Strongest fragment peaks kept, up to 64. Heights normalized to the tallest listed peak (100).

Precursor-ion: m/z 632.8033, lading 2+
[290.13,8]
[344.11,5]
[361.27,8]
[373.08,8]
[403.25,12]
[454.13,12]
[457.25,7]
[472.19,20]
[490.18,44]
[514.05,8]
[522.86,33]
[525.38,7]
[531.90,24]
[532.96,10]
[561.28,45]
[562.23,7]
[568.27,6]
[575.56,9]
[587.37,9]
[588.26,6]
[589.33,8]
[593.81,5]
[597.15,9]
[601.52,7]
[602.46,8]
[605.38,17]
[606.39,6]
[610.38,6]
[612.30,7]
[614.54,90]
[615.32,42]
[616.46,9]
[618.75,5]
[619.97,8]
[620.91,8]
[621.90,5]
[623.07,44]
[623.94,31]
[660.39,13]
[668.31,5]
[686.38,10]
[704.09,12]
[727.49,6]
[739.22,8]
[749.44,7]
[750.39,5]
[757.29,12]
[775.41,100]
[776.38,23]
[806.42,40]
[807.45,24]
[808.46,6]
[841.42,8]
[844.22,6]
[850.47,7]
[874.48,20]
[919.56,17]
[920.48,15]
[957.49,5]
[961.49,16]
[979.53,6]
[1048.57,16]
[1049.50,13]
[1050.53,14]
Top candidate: DSTSVDVASLDR
Estimated confidence: 0.99
Not ruled out: none close
PTMs: none
Formula: C50H85N15O23
Calculated monoisotopic mass: 1263.5943 Da
Error: -1.8 ppm
Cleavages seen: 9 of 11
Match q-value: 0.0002
Source protein: Hydantoin racemase (JK351_17775, A0A8T5C597)
Observed mass: 1263.592 Da
Fragment assignments:
[290.13,8] "y2"
[344.11,5] "?"
[361.27,8] "?"
[373.08,8] "b4-18"
[403.25,12] "y3"
[454.13,12] "?"
[457.25,7] "?"
[472.19,20] "b5-18"
[490.18,44] "b5 or y4"
[514.05,8] "?"
[522.86,33] "?"
[525.38,7] "?"
[531.90,24] "y10^2+"
[532.96,10] "?"
[561.28,45] "y5"
[562.23,7] "y5 M+1"
[568.27,6] "?"
[575.56,9] "y11^2+"
[587.37,9] "?"
[588.26,6] "?"
[589.33,8] "?"
[593.81,5] "?"
[597.15,9] "?"
[601.52,7] "?"
[602.46,8] "?"
[605.38,17] "b6"
[606.39,6] "b6 M+1"
[610.38,6] "?"
[612.30,7] "?"
[614.54,90] "?"
[615.32,42] "?"
[616.46,9] "?"
[618.75,5] "?"
[619.97,8] "?"
[620.91,8] "?"
[621.90,5] "?"
[623.07,44] "?"
[623.94,31] "?"
[660.39,13] "y6"
[668.31,5] "?"
[686.38,10] "b7-18"
[704.09,12] "?"
[727.49,6] "?"
[739.22,8] "?"
[749.44,7] "?"
[750.39,5] "?"
[757.29,12] "b8-18"
[775.41,100] "y7"
[776.38,23] "y7 M+1"
[806.42,40] "?"
[807.45,24] "?"
[808.46,6] "?"
[841.42,8] "?"
[844.22,6] "?"
[850.47,7] "?"
[874.48,20] "y8"
[919.56,17] "?"
[920.48,15] "?"
[957.49,5] "b10-18"
[961.49,16] "y9"
[979.53,6] "?"
[1048.57,16] "?"
[1049.50,13] "?"
[1050.53,14] "?"

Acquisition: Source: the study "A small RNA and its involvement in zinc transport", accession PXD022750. The specimen is from Haloferax volcanii. Proteins were cut into peptides with trypsin. These are CID spectra acquired on LTQ Orbitrap Velos. Low-resolution MS/MS; allow 0.5 m/z on fragment masses.